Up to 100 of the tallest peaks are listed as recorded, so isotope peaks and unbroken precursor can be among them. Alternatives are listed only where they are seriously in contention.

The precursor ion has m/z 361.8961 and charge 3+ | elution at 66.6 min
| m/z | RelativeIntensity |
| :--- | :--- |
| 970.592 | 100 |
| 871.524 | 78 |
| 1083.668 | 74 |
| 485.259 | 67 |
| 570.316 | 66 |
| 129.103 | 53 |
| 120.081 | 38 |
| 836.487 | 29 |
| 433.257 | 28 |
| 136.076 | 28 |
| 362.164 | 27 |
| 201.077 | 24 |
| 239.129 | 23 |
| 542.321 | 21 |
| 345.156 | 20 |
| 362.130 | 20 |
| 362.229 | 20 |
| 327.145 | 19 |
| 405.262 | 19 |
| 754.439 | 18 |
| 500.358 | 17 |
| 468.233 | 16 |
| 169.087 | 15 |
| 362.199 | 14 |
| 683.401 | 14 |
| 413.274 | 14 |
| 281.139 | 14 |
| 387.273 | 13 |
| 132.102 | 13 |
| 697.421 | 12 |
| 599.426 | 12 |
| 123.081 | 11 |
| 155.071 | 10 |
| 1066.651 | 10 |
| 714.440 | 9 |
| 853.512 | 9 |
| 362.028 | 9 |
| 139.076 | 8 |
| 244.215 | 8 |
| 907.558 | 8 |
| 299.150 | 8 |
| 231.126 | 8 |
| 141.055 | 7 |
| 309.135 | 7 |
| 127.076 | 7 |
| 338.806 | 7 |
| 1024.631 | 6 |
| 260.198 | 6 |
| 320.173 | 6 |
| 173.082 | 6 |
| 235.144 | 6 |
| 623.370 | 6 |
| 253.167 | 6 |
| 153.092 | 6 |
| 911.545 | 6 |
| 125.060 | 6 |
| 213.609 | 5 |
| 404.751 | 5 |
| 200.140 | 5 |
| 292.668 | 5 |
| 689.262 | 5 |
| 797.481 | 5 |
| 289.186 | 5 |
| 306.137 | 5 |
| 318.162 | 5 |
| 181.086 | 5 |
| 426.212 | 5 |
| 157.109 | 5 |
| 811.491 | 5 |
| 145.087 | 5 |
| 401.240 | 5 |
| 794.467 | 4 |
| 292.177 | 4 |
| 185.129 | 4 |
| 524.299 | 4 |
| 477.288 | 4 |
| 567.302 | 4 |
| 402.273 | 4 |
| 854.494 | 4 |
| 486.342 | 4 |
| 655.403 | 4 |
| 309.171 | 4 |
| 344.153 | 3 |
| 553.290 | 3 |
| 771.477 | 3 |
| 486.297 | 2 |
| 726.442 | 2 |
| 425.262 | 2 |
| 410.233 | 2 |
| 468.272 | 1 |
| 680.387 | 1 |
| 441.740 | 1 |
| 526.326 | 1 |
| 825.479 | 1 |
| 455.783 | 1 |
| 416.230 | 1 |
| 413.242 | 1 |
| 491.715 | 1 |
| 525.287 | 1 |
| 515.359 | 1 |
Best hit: RRGDVLRVL
Certainty: confident
Mods: none
Theoretical neutral mass: 1082.6673 Da
Mass error: -0.7 ppm
Explained intensity: 15%
Precursor neutral mass: 1082.666 Da
Ion assignments:
132.102 y1
387.273 y3
500.358 y4
599.426 y5
771.477 y7
157.109 b2^2
485.259 b4
292.668 b5^2
853.512 b7
455.783 y8-NH3^2
468.233 b4-NH3
567.302 b5-NH3
680.387 b6-NH3
836.487 b7-NH3

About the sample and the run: Organism: Homo sapiens. Recorded for this sample: material: lung tumor tissue; clinical group: non-small cell lung carcinoma; extract: MHC class I immunoprecipitation (W6/32), eluted peptides. Protease treatment was omitted before the peptides were measured. Measured on orbitrap.